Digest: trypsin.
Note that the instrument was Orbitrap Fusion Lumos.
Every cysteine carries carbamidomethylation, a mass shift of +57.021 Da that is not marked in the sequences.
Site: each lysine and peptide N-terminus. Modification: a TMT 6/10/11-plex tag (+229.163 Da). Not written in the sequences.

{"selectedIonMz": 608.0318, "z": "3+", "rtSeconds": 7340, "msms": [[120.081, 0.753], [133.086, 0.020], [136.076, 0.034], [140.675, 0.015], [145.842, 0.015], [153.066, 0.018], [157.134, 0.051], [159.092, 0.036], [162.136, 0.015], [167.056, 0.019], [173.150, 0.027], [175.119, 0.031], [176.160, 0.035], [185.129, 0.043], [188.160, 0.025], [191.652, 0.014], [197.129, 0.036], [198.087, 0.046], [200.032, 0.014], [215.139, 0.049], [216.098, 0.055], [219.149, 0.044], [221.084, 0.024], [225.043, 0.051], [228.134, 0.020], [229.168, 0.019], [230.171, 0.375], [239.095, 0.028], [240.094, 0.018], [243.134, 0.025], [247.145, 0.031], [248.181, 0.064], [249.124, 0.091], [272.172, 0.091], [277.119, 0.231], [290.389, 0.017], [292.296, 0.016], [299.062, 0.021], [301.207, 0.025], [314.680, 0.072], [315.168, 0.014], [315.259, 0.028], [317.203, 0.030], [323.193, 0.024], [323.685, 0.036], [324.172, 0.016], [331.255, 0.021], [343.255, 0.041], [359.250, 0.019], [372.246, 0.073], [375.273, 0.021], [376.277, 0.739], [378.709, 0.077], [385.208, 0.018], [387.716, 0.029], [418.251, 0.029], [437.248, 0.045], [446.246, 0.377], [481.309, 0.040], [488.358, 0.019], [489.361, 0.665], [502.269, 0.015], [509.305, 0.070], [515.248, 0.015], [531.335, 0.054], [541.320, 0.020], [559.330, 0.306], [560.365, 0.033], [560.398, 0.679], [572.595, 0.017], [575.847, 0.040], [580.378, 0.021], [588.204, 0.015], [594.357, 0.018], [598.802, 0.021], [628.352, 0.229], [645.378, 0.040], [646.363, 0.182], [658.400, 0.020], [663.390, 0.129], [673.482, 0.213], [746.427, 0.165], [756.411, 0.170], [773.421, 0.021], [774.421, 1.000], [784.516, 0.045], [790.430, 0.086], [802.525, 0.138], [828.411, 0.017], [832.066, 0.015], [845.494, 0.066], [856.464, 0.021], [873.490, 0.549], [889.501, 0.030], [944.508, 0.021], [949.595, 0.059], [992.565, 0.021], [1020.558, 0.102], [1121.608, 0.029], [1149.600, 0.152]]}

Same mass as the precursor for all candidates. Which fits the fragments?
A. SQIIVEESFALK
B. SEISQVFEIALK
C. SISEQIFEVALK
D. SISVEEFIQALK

B, i.e. SEISQVFEIALK.

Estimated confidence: 99%
Assignments: 376.277 [y(1) +K], 489.361 [y(2) +L], 560.398 [y(3) +A], 673.482 [y(4) +I], 802.525 [y(5) +E], 949.595 [y(6) +F], 317.203 [b(1) +S], 446.246 [b(2) +E], 559.330 [b(3) +I], 646.363 [b(4) +S], 774.421 [b(5) +Q], 873.490 [b(6) +V], 1020.558 [b(7) +F], 1149.600 [b(8) +E], 359.250 [y(1)-NH3], 784.516 [y(5)-H2O], 541.320 [b(3)-H2O], 628.352 [b(4)-H2O], 756.411 [b(5)-H2O], 856.464 [b(6)-NH3], 418.251 [a(2)], 531.335 [a(3)], 746.427 [a(5)], 845.494 [a(6)], 992.565 [a(7)], 1121.608 [a(8)], 157.134 [int. IA-CO], 185.129 [int. IA], 198.087 [int. SQ-H2O], 215.139 [int. EI-CO], 216.098 [int. SQ], 219.149 [int. VF-CO], 228.134 [int. QV], 243.134 [int. EI], 247.145 [int. VF], 249.124 [int. FE-CO], 277.119 [int. FE], 315.168 [int. SQV], 120.081 [imm(F)], 230.171 [tag ion]